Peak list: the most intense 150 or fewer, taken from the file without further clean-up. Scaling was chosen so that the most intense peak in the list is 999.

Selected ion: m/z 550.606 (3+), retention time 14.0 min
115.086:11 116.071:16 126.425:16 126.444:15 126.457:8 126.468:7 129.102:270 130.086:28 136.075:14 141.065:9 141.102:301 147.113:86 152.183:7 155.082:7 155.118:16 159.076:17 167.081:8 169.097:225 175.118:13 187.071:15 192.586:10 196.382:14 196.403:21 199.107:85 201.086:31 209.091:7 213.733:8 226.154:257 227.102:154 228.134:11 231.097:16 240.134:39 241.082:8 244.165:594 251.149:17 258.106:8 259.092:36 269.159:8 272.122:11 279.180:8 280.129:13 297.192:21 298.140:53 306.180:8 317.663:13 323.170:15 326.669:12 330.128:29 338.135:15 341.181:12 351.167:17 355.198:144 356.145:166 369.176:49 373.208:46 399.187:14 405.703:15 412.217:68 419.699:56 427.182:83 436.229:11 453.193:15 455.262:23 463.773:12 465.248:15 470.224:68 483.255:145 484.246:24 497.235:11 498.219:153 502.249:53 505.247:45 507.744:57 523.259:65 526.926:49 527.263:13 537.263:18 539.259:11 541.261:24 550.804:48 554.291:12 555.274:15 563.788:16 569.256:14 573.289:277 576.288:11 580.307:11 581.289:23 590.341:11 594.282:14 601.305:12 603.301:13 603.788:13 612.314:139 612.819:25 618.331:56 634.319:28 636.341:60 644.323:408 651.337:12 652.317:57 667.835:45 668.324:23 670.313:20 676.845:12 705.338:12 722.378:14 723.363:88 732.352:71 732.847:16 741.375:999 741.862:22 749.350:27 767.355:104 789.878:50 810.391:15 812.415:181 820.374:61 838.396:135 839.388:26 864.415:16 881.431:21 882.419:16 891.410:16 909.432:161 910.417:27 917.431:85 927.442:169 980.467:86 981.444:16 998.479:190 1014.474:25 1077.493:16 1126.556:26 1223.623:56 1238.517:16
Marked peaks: [(147.113, "y1"), (244.165, "y2"), (373.208, "y3"), (502.249, "y4"), (573.289, "y5"), (644.323, "y6"), (741.375, "y7"), (812.415, "y8"), (927.442, "y9"), (998.479, "y10"), (1126.556, "y11"), (563.788, "y11++"), (1223.623, "y12"), (612.314, "y12++"), (676.845, "y13++"), (789.878, "y15++"), (526.926, "y15+++"), (169.097, "b2"), (298.140, "b3"), (427.182, "b4"), (326.669, "b6++"), (723.363, "b7"), (838.396, "b8"), (419.699, "b8++"), (909.432, "b9"), (539.259, "b11++"), (129.102, "y1-H2O"), (130.086, "y1-NH3"), (226.154, "y2-H2O"), (355.198, "y3-H2O"), (484.246, "y4-H2O"), (555.274, "y5-H2O"), (910.417, "y9-NH3"), (980.467, "y10-H2O"), (981.444, "y10-NH3"), (667.835, "y13-H2O++"), (668.324, "y13-NH3++"), (732.352, "y14-H2O++"), (280.129, "b3-H2O"), (634.319, "b6-H2O"), (317.663, "b6-H2O++"), (820.374, "b8-H2O"), (891.410, "b9-H2O"), (141.102, "a2"), (399.187, "a4"), (881.431, "a9"), (159.076, "internal AD-CO"), (187.071, "internal AD"), (199.107, "internal PE-CO"), (201.086, "internal AE"), (209.091, "internal PE-H2O"), (227.102, "internal PE"), (231.097, "internal EE-CO"), (240.134, "internal APA"), (241.082, "internal EE-H2O"), (258.106, "internal ADA"), (259.092, "internal EE"), (272.122, "internal AAE"), (297.192, "internal PKA"), (330.128, "internal AEE"), (338.135, "internal PEE-H2O"), (356.145, "internal PEE"), (369.176, "internal PAAE"), (412.217, "internal PKAD"), (453.193, "internal PEEP"), (483.255, "internal PKADA"), (498.219, "internal PAAEE"), (580.307, "internal PKADAP"), (581.289, "internal PEEPK"), (527.263, "y15+++ isotope"), (612.819, "y12++ isotope")]
Best hit: APEEPKADAPAAEEPK
ID confidence: confident, 99%
Close rivals: none close
Modified residues: none
Chemical formula: C71H112N18O27
Explained intensity: 83%
Bonds covered: 15 of 15
Protein match: 14-3-3 domain-containing protein (SMACR_00625, A0A8S8ZRF9)
Location: 245-260
Taxon: Sordaria macrospora
Termini: one end was not made by the enzyme

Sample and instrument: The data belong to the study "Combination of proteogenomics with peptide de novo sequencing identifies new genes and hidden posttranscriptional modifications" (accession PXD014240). Sample origin: Sordaria macrospora. Recorded for this sample: strain: R19027 (wild type); genotype: wild type; genome: PRJNA391581; material: mycelium; time: 7 days; medium: BMM liquid medium; method: trypsin digestion, pH 8. Protease used: trypsin.